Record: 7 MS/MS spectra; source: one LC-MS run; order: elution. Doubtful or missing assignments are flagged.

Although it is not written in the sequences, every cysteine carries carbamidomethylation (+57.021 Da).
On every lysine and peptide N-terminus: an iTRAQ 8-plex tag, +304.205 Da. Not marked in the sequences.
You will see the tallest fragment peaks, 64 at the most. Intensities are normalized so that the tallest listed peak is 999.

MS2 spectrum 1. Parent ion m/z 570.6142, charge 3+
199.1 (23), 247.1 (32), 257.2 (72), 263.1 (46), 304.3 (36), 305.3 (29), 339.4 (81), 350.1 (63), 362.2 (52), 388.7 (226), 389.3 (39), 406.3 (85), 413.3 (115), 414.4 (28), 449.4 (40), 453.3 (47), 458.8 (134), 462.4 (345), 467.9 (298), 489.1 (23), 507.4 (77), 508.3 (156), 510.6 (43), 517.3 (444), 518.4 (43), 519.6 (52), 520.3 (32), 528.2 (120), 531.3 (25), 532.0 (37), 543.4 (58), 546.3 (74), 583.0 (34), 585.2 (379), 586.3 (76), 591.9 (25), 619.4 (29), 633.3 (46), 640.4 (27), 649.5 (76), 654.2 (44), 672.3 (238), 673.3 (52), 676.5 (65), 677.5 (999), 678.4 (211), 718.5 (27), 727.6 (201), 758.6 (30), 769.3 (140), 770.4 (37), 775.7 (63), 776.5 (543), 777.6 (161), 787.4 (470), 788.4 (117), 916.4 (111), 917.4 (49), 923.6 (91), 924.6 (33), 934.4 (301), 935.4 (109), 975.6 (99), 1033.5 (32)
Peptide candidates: {"TTGIVM[+15.9949]DSGDGVTH": "99%"}
PTMs: oxidation on M6
Interpreted peaks: y2 257.2 | b4 2+ 339.4 | b1 406.3 | y4 413.3 | y4 iso1 414.4 | y9-H2O 2+ 458.8 | b6 2+ 462.4 | y9 2+ 467.9 | b2 507.4 | y10-H2O 2+ 508.3 | y10 2+ 517.3 | y5 528.2 | y6 585.2 | y6 iso1 586.3 | b9 2+ 591.9 | b10-H2O 2+ 640.4 | y7 672.3 | y7 iso1 673.3 | b4 677.5 | b4 iso1 678.4 | b12 2+ 727.6 | b5-H2O 758.6 | b5 776.5 | b5 iso1 777.6 | y8 787.4 | y8 iso1 788.4 | y9-H2O 916.4 | y9-H2O iso1 917.4 | b6 923.6 | b6 iso1 924.6 | y9 934.4 | y9 iso1 935.4 | y10 1033.5

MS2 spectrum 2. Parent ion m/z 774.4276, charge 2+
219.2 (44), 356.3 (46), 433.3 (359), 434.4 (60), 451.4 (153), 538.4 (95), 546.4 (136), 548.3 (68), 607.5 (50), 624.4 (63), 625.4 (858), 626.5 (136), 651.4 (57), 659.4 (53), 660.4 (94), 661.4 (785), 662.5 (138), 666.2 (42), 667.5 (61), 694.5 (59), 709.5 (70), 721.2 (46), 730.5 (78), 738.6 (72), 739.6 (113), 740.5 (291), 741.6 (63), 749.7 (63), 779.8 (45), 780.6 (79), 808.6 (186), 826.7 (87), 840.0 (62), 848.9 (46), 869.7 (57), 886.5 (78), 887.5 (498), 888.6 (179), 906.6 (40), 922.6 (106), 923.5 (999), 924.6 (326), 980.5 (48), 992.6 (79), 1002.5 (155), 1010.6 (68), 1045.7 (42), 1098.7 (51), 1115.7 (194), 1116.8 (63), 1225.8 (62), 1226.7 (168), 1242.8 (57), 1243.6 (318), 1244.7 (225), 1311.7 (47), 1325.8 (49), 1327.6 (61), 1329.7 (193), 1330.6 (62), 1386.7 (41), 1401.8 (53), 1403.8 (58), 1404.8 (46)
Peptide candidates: {"QLDFN[+0.9840]SSK": "99%"}
PTMs: deamidation on N5
Interpreted peaks: b1 433.3 | y1 451.4 | y2 538.4 | b2 546.4 | y3-H2O 607.5 | y3 625.4 | y3 iso1 626.5 | b3 661.4 | b3 iso1 662.5 | y4 740.5 | y4 iso1 741.6 | a4 780.6 | b4 808.6 | y5 887.5 | y5 iso1 888.6 | b5-NH3 906.6 | b5 923.5 | b5 iso1 924.6 | b6-H2O 992.6 | y6 1002.5 | b6 1010.6 | y7-NH3 1098.7 | y7 1115.7 | y7 iso1 1116.8

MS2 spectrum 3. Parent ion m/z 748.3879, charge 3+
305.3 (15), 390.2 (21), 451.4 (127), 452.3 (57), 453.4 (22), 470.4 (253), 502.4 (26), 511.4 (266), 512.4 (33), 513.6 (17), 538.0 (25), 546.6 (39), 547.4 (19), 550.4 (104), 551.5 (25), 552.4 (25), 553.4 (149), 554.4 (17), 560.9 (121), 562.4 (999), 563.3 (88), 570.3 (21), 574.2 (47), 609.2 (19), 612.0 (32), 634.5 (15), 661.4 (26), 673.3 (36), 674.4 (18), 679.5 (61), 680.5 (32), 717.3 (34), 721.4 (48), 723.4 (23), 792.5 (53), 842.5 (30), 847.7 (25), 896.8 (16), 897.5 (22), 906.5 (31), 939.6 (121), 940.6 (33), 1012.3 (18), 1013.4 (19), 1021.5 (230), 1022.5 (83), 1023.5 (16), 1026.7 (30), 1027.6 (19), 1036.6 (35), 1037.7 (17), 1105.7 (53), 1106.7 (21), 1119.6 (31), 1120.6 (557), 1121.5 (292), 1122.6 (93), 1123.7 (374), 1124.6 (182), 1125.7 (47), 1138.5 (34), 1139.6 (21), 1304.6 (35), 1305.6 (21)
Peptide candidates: {"M[+15.9949]DAT[-18.0106]ANDVPSPYEVK": "55%", "M[+15.9949]D[-18.0106]ATANDVPSPYEVK": "25%"}
Localization is not certain.
From protein: Protein disulfide-isomerase A3 (Pdia3, P11598)
Interpreted peaks (best match): y1 451.4 | b1 452.3 | b1 iso1 453.4 | y5 2+ 470.4 | b7-H2O 2+ 502.4 | b7 2+ 511.4 | y2 550.4 | y2 iso1 551.5 | y7-H2O 2+ 553.4 | b8 2+ 560.9 | y7 2+ 562.4 | y8 2+ 612.0 | y3-H2O 661.4 | y3 679.5 | y3 iso1 680.5 | b4 721.4 | b5 792.5 | y4 842.5 | b13 2+ 847.7 | b6 906.5 | y5 939.6 | y5 iso1 940.6 | b7 1021.5 | b7 iso1 1022.5 | y6 1026.7 | y6 iso1 1027.6 | y7-H2O 1105.7 | b8 1120.6 | b8 iso1 1121.5 | y7 1123.7 | y7 iso1 1124.6 | b10 1304.6 | b10 iso1 1305.6

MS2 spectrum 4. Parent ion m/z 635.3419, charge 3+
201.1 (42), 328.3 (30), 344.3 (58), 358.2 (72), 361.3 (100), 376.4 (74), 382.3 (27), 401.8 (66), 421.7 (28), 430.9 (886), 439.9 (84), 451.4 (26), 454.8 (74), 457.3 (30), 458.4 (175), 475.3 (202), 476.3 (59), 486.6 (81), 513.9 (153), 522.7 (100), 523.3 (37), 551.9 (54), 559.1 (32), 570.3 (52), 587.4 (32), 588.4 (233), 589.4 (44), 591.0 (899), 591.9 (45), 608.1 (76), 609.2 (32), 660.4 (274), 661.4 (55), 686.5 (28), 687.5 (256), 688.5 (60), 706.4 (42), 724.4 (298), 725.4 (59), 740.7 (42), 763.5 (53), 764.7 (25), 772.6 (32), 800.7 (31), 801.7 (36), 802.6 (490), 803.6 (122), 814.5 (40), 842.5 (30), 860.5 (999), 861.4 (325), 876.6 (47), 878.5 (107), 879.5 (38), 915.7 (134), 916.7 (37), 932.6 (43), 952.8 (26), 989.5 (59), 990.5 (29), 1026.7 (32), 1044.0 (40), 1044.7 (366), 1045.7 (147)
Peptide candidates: no confident match

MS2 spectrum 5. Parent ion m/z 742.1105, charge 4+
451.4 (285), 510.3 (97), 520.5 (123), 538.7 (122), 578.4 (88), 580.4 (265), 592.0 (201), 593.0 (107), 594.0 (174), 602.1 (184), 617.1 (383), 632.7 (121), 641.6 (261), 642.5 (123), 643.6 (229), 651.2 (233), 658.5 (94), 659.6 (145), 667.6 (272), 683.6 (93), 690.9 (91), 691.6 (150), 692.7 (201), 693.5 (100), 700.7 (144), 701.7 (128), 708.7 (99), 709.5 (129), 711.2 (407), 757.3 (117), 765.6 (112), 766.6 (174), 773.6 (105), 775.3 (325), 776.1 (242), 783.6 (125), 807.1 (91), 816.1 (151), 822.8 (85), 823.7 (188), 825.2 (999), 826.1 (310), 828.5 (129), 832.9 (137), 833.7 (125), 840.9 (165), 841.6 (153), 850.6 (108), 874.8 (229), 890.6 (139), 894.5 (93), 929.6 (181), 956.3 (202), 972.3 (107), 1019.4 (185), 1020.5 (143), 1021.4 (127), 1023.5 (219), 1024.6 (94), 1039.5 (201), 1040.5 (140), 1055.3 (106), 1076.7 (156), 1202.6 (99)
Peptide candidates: {"W[+31.9898]GDAGAEYVMESTGVFTTM[+15.9949]EK": "80%"}
Interpreted peaks: y1 451.4 | y2 or b2 580.4 | y8 2+ 617.1 | y10 2+ 711.2 | b11 2+ 773.6 | y11 2+ 775.3 | y4 828.5 | y13 2+ 890.6 | b6 894.5 | y5 929.6 | y14 2+ 972.3 | b7 1023.5 | b7 iso1 1024.6 | y6 1076.7

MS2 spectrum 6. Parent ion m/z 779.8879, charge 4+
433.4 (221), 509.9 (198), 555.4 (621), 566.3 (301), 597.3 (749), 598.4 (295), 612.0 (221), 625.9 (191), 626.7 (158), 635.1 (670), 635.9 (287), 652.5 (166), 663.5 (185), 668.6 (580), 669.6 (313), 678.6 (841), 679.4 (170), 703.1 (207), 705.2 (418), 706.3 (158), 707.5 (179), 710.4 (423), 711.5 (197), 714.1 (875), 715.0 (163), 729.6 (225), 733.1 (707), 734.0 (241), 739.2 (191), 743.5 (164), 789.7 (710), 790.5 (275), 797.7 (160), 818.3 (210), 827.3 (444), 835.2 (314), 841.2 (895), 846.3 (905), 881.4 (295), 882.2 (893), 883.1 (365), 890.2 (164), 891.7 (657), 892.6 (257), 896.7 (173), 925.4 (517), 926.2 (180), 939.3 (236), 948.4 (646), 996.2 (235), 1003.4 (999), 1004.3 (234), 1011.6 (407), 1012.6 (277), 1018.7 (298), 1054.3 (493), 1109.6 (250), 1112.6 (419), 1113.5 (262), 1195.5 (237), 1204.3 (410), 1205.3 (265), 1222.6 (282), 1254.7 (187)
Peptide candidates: {"GAGTDENCLIEILASRTN[+0.9840]GEIFQM[+15.9949]R": "95%"}
PTMs: deamidation on N18 and oxidation on M24
Interpreted peaks: b2 433.4 | y4 597.3 | y4 iso1 598.4 | y10 2+ 635.1 | y11 2+ 678.6 | y5 710.4 | y5 iso1 711.5 | y12 2+ 714.1 | b12 2+ 789.7 | y14 2+ 827.3 | b13 2+ 846.3 | b14 2+ 881.4 | y15 2+ 891.7 | b15 2+ 925.4 | y16 2+ 948.4 | b16 2+ 1003.4 | y8 1011.6 | y8 iso1 1012.6 | b8 1109.6 | y9 1112.6 | y9 iso1 1113.5 | b20 2+ 1204.3 | b9 1222.6 | y21-H2O 2+ 1254.7

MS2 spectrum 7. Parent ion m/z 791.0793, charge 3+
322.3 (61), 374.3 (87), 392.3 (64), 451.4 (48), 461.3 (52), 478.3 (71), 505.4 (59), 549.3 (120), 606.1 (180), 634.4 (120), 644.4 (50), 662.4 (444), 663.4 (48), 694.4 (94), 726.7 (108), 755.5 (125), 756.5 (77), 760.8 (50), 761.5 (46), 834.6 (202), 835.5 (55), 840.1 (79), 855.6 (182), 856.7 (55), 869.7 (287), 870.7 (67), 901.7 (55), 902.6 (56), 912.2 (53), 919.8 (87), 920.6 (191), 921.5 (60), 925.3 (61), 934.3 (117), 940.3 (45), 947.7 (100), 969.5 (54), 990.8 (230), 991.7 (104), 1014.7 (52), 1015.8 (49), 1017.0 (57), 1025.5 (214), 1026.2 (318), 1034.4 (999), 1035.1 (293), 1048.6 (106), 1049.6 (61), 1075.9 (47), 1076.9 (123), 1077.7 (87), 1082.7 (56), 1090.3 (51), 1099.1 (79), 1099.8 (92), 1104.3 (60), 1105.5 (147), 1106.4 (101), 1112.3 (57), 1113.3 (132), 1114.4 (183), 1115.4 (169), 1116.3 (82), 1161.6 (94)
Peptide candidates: {"SLEAEILQLQEELASSER with a sodium ion in place of a proton (+21.982 Da) (unlocalised)": "90%"}
From protein: Myosin-10 (Myh10, Q9JLT0)
Interpreted peaks: y3-NH3 374.3 | b1 392.3 | y4 478.3 | b2 505.4 | y5 549.3 | b3 634.4 | y6-H2O 644.4 | y6 662.4 | y6 iso1 663.4 | b10 2+ 726.7 | b12 2+ 855.6 | y15 2+ 869.7 | b13 2+ 912.2 | y8 920.6 | y8 iso1 921.5 | y16 2+ 934.3 | b14 2+ 947.7 | b6 969.5 | y17 2+ 990.8 | b16 2+ 1034.4 | y9 1048.6 | y9 iso1 1049.6 | b7 1082.7 | b17-H2O 2+ 1090.3 | b17 2+ 1099.1 | y10 1161.6

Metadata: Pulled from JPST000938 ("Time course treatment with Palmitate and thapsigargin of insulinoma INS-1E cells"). Sample source (organism): Rattus rattus. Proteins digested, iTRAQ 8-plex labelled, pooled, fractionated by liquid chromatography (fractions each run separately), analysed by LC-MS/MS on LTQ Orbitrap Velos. Conditions of this sample: material: INS-1E insulinoma cells; strain: INS-1E. The proteins had been digested by trypsin. Instrument and fragmentation method: LTQ Orbitrap Velos, CID. The fragment scans are low resolution (about ±0.5 m/z).